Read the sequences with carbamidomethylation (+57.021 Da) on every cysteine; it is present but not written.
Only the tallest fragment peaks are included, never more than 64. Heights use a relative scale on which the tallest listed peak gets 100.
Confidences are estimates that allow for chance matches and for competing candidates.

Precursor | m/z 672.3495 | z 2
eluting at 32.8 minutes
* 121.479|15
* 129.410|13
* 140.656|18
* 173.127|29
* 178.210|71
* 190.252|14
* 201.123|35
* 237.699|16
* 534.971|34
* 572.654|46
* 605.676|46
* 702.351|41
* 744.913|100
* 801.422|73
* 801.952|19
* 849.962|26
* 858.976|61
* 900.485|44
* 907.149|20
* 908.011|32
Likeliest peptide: EGASVVVNDLGGAR - 60%
Observed mass: 1342.684 Da
Peaks accounted for:
- y7, 702.351
- y8, 801.422
- y9, 900.485

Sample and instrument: Sample from Mycolicibacterium smegmatis. FLAG pull-downs were used to find interaction partners of the essential transcription factor CarD and of ApeB in Mycobacterium smegmatis. Eluates from CarD-FLAG, ApeB-FLAG and untagged wild-type strains were analysed at exponential and stationary growth phase, one run each. Conditions of this sample: material: cells; genotype: ApeB-FLAG; treatment: anhydrotetracycline induction; dose: 10 ng/mL anhydrotetracycline; time: exponential phase (6 h); medium: Middlebrook 7H9 with 0.2% glycerol and 0.05% Tween 80; extract: anti-FLAG immunoprecipitation eluate. Cleaved with trypsin. Note that the data were acquired on Orbitrap Fusion Lumos with HCD fragmentation.